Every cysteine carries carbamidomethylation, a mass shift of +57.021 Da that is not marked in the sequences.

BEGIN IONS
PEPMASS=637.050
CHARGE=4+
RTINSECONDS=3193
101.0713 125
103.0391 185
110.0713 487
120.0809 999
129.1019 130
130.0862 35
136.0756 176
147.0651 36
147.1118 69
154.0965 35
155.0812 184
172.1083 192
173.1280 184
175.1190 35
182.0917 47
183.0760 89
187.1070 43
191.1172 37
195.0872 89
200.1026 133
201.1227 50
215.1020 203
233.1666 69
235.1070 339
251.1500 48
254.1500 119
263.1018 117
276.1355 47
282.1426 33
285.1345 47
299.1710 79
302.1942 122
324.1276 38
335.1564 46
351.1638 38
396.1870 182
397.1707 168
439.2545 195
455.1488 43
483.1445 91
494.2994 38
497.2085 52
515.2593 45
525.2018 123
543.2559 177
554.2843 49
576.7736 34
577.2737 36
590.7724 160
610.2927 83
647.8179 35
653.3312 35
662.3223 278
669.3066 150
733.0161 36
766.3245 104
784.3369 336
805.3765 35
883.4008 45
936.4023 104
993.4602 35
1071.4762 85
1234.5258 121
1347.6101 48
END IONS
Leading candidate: QAVDFLSNEGHIYSTVDDDHFK(+8) [99%]
PTMs: a heavy SILAC label on K22 | Elemental formula: C106[13C]6H161N27[15N]2O39 | Calculated mass: 2544.1648 Da | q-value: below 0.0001 | Source protein: Replication protein A 32 kDa subunit (RPA2, P15927) | Residues: 244-265 | Order taken from the database: Q1-A2, D4-F5, S7-H11, S14-T15, F21-K22
Identified fragments: 302.1942 y(2) | 439.2545 y(3) | 554.2843 y(4) | 669.3066 y(5) | 335.1564 y(5)(2+) | 784.3369 y(6) | 883.4008 y(7) | 1071.4762 y(9) | 1234.5258 y(10) | 1347.6101 y(11) | 936.4023 y(16)(2+) | 662.3223 y(17)(3+) | 200.1026 b(2) | 299.1710 b(3) | 766.3245 y(6)-H2O | 182.0917 b(2)-H2O | 183.0760 b(2)-NH3 | 282.1426 b(3)-NH3 | 396.1870 b(4)-H2O | 397.1707 b(4)-NH3 | 543.2559 b(5)-H2O | 590.7724 b(11)-H2O(2+) | 647.8179 b(12)-NH3(2+) | 101.0713 a(1) | 172.1083 a(2) | 173.1280 internal LS-CO | 187.1070 internal VD-CO | 195.0872 internal GH | 201.1227 internal LS | 215.1020 internal VD | 235.1070 internal DF-CO | 251.1500 internal HI | 263.1018 internal DF | 285.1345 internal HF | 324.1276 internal EGH | 483.1445 internal DDDH | 110.0713 immonium H | 120.0809 immonium F | 136.0756 immonium Y

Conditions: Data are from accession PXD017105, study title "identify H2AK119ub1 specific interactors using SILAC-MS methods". The sample was sourced from Homo sapiens. Digestion protease: trypsin. Recorded with HCD fragmentation (instrument: Q Exactive).